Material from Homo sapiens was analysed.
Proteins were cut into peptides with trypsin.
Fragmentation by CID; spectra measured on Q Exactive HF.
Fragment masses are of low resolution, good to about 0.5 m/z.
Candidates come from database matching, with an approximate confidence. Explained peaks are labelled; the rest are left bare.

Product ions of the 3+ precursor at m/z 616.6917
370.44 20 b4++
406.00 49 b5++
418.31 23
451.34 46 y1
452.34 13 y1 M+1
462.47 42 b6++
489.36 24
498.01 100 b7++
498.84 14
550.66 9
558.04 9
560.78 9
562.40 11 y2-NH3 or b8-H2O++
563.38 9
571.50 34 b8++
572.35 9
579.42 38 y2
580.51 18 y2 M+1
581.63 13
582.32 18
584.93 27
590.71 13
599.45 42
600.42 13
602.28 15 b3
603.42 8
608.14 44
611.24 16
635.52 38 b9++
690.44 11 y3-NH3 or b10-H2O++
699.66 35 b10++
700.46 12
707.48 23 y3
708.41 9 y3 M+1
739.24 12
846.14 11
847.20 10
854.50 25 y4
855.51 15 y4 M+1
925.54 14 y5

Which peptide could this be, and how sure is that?
(+304.21)-EPAHALAFQQK(+304.21) (near certain, 99%)

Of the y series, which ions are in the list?
y1, y2, y3, y4 and y5.

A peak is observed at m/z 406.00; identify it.
m/z 406.00 is b5++: the first 5 residues (EPAHA), charge 2+.

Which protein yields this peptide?
RNA-binding protein 33 (RBM33, Q96EV2), residues 1142 to 1152.